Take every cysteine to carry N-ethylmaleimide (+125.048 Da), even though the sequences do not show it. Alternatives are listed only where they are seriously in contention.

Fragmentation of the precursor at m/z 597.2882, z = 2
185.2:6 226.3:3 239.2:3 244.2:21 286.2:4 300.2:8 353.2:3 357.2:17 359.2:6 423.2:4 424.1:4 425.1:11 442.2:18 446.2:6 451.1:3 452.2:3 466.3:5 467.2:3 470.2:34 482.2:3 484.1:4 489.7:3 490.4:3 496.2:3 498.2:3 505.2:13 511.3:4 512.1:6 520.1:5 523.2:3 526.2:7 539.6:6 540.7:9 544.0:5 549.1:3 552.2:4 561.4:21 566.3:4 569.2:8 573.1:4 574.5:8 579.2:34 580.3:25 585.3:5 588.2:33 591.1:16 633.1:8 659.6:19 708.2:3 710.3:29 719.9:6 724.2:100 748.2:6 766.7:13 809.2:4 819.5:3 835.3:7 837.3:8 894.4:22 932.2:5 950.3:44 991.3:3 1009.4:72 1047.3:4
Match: AIDGIYDSDPK, probability 99%
Calculated monoisotopic mass: 1192.5612 Da | Matched intensity: 61% | Cleavages seen: 9 of 10 | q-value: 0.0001 | Neutral mass: 1192.562 Da | Stretches of unproven order: A1-I2
Annotated peaks: y2 at 244.2; y3 at 359.2; y4 at 446.2; y5 at 561.4; y6 at 724.2; y7 at 837.3; y8 at 894.4; y9 at 1009.4; y9++ at 505.2; b2 at 185.2; b3 at 300.2; b4 at 357.2; b5 at 470.2; b6 at 633.1; b7 at 748.2; b8 at 835.3; b9 at 950.3; b10 at 1047.3; y9-H2O at 991.3; b5-H2O at 452.2; a5 at 442.2; precursor-H2O++ at 588.2

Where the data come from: Enzymatic digestion was performed using trypsin. Note that the data were acquired on Orbitrap Fusion Lumos with CID fragmentation. Fragment m/z values are accurate only to about 0.5.